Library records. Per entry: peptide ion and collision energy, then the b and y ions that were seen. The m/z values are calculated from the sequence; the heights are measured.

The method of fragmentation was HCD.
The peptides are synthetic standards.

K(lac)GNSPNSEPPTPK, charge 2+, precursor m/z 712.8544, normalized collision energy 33
• 147.113/161 y1
• 244.166/828 y2
• 258.145/262 b2
• 372.188/212 b3
• 459.220/148 b4
• 483.748/42 y9^2
• 539.319/1000 y5
• 755.393/89 y7
• 869.436/69 y8
• 886.390/61 b8
• 966.489/612 y9
• 1053.521/112 y10
• 1167.564/102 y11
• 1224.585/178 y12

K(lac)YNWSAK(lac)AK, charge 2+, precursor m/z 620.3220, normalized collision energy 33
• 147.113/289 y1
• 218.150/204 y2
• 364.187/323 b2
• 418.266/268 y3
• 478.230/321 b3
• 489.303/271 y4
• 576.335/595 y5
• 664.309/47 b4
• 762.414/444 y6
• 822.378/31 b6
• 876.457/1000 y7
• 1022.494/65 b7
• 1039.521/451 y8

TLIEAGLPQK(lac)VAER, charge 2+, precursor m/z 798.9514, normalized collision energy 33
• 175.119/744 y1
• 215.139/616 b2
• 375.199/118 y3
• 450.251/74 y7^2
• 635.344/78 y11^2
• 748.428/201 y13^2
• 899.495/1000 y7
• 1012.579/113 y8
• 1069.600/577 y9
• 1140.637/299 y10
• 1269.680/331 y11
• 1382.764/100 y12

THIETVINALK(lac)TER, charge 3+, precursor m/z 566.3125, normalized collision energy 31
• 175.119/562 y1
• 239.114/292 b2
• 303.166/97 y4^2
• 304.162/94 y2
• 352.198/205 b3
• 359.708/162 y5^2
• 395.227/112 y6^2
• 405.209/686 y3
• 452.248/60 y7^2
• 454.745/23 b8^2
• 490.264/156 b9^2
• 582.288/266 b5
• 605.325/1000 y4
• 673.370/36 y11^2
• 681.357/712 b6
• 718.409/741 y5
• 789.446/521 y6
• 794.441/151 b7
• 903.489/514 y7
• 908.484/81 b8
• 979.521/187 b9
• 1016.573/41 y8
• 1092.605/36 b10